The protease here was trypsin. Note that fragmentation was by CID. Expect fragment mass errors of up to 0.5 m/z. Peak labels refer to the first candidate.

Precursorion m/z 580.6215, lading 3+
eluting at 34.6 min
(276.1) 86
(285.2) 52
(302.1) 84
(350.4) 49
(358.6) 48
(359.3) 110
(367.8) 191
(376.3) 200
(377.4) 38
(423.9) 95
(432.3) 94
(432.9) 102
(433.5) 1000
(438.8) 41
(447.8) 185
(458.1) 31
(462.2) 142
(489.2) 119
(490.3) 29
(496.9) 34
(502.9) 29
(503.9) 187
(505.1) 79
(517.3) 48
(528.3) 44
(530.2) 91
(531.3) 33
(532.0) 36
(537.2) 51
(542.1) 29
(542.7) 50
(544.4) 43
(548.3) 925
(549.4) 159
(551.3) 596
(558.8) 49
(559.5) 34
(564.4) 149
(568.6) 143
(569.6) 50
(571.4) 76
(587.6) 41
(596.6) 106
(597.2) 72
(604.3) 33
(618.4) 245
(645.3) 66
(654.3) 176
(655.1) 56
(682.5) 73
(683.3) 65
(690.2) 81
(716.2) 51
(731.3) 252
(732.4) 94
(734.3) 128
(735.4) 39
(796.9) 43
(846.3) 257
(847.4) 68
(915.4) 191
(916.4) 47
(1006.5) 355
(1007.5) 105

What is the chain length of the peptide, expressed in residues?
Peptide length = 10 residues.

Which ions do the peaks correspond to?
y1 = 376.3; y2 = 433.5; y3 = 548.3; y4 = 734.3; y4(2+) = 367.8; y5(2+) = 447.8; b2 = 489.2; b3 = 618.4; b4 = 731.3; b5 = 846.3; b5(2+) = 423.9; b6 = 1006.5; b6(2+) = 503.9; b7(2+) = 596.6; b8(2+) = 654.3; y3-H2O = 530.2; y1+i = 377.4; b2+i = 490.3; y3+i = 549.4; b4+i = 732.4; y4+i = 735.4; b5+i = 847.4; b6+i = 1007.5

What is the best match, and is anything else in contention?
(tmt)-C(cam)VELDC(cam)WDGK(tmt) (very strong, 99%)